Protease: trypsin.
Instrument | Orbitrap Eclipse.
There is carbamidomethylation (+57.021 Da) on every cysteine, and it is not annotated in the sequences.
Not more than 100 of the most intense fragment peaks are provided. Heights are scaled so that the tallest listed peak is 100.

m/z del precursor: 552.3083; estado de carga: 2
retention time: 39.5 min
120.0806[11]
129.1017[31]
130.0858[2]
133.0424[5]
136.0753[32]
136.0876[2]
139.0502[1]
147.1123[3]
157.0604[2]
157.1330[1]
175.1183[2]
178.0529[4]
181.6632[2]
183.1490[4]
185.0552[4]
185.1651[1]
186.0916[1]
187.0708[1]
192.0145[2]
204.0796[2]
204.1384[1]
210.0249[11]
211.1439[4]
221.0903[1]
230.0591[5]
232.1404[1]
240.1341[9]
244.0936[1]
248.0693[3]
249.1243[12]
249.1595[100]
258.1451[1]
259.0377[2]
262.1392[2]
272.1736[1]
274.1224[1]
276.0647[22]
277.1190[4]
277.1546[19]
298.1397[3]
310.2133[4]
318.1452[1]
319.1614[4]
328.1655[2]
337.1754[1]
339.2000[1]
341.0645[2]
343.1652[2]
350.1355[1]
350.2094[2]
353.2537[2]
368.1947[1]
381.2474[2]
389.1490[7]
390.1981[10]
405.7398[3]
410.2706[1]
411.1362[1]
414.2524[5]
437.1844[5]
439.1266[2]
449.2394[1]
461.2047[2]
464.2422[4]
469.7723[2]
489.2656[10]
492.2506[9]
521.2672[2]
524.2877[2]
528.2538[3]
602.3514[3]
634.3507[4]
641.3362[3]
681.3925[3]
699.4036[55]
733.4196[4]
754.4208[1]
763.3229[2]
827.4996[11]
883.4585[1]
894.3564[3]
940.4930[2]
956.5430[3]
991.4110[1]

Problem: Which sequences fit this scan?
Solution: FEKPIVAGDK
ID confidence: 0.99

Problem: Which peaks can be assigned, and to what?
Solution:
120.08: imm(F)
129.10: y1-H2O
130.09: y1-NH3
147.11: y1
244.09: internal-AGD
249.12: a2
262.14: y2
277.12: b2
310.21: internal-PIV
319.16: y3
350.21: y7 2+
381.25: internal-PIVA
390.20: y4
405.74: y8-NH3 2+
414.25: y8 2+
469.77: y9-H2O 2+
489.27: y5
602.35: y6
681.39: y7-H2O
699.40: y7
827.50: y8
956.54: y9
Probably co-isolated: YGELISHER [z=2] - y1 175.12, b2 221.09, b3 350.14, y4 528.25, y5 641.34, y6 754.42, y7 883.46